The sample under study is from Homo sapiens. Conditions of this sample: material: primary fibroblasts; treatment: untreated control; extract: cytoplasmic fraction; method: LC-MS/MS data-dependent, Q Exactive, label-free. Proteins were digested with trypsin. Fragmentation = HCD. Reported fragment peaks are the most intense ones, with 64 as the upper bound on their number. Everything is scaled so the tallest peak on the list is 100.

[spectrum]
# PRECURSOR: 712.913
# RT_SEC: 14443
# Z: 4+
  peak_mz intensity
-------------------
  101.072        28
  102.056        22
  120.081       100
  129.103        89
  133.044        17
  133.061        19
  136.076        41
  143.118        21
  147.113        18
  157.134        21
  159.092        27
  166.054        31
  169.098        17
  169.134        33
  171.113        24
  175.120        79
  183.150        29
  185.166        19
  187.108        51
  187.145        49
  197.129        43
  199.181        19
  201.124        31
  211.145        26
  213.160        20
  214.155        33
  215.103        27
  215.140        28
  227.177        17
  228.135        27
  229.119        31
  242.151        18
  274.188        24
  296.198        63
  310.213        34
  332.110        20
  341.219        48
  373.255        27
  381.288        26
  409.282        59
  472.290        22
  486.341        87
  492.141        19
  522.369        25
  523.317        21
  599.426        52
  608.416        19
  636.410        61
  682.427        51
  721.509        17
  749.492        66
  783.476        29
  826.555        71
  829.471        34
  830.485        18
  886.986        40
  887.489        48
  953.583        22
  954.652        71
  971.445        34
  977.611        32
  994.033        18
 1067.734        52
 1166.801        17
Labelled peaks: y1 +R 175.120, y2 +V 274.188, y3 +V 373.255, y4 +L 486.341, y5 +I 599.426, y7 +NL 826.555, y8 +K 954.652, y9 +I 1067.734, y10 +V 1166.801, y14^2+ 829.471, y15^2+ +D 886.986, y17^2+ +DV 994.033, b2 +LP 211.145, b3 +V 310.213, b4 +V 409.282, b5 +I 522.369, b7 +GG 636.410, b8 +L 749.492, b10 +LD 977.611, a2 183.150, a4 381.288, a7 608.416, int IGG 228.135, int PVV 296.198, int SED 332.110, int NLI 341.219, int DC(+57.02)SE 492.141, immonium E 102.056, immonium C(cam) 133.044, y15^2+ isotope 887.489
Sequences that fit:
* LPVVIGGLLDVDC(+57.02)SEDVIKNLILVVR: 99%
Modified residues: carbamidomethylation on C13
Calculated mass: 2847.6144 Da
Bonds covered: 19 of 25
Observed mass: 2847.623 Da
Residues the ladder does not order: L1-P2, C13-D16, N20-L21